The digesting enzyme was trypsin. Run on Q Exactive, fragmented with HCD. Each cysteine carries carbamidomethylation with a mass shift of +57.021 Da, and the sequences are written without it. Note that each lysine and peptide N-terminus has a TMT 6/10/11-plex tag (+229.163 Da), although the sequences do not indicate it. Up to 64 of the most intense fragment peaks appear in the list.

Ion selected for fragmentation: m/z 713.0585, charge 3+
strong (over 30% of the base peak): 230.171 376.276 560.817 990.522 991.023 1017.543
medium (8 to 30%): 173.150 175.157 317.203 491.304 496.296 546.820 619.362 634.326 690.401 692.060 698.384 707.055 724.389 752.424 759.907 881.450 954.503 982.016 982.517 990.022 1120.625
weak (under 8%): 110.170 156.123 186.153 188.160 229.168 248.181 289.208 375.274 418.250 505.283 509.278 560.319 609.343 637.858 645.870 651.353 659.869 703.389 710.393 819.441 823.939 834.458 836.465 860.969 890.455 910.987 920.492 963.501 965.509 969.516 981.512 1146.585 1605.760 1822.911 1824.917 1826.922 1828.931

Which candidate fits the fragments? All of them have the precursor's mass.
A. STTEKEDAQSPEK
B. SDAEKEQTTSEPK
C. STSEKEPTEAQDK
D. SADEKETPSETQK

C, peptide STSEKEPTEAQDK. Count the b and y ions that match: 5 for A, 4 for B, 24 for C and 4 for D.

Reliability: 99%
Peak assignments: intact tag = 230.171; a1 = 289.208; b1 = 317.203; y1 = 376.276; b2 = 418.250; y2 = 491.304; b5^2 = 496.296; b3 = 505.283; y7^2 = 509.278; b6^2 = 560.817; b7^2 = 609.343; y3 = 619.362; b4 = 634.326; b8-NH3^2 = 651.353; b8^2 = 659.869; y4 = 690.401; prec-H2O^3 = 707.055; b9^2 = 724.389; y9^2 = 752.424; b10^2 = 759.907; y5 = 819.441; b11^2 = 823.939; b12^2 = 881.450; y12^2 = 910.987; y6 = 920.492; y7 = 1017.543; b6 = 1120.625; y8 = 1146.585